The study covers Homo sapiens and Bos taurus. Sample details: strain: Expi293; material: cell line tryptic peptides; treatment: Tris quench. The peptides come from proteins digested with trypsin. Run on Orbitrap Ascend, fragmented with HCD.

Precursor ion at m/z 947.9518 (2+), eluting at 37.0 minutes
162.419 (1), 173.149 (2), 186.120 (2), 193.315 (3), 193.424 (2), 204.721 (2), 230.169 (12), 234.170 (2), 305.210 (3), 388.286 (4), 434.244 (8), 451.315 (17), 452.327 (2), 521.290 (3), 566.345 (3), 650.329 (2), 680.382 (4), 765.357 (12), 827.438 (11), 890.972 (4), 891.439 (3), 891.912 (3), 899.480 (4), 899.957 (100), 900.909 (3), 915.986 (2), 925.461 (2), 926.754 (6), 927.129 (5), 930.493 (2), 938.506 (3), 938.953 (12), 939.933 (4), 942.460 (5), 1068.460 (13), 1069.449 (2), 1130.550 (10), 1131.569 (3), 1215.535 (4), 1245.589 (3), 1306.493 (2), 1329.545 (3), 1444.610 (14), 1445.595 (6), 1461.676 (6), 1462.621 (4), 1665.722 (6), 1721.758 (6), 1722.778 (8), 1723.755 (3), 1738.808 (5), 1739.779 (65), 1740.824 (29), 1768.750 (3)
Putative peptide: (+304.21)-ESEDSTDFNDK(+304.21) (firm, 99%)
Modifications: a TMTpro tag on the N-terminus and a TMTpro tag on K11
Formula: C67[13C]14H125N15[15N]4O32
Theoretical neutral mass: 1893.9089 Da
Mass error: -10.5 ppm
Matched intensity: 24%
Bonds covered: 8 of 10
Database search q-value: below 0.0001
Residues the ladder does not order: S5-D7
Interpreted peaks: y1 = 451.315, b10 = 1444.610, b7 = 1068.460, b4 = 765.357, prec-H2O 2+ = 938.953, y7 = 1130.550, y10 = 1461.676, y3 = 680.382, b8 = 1215.535, y8 = 1245.589, b2 = 521.290, y2 = 566.345, b3 = 650.329, y5-NH3 = 925.461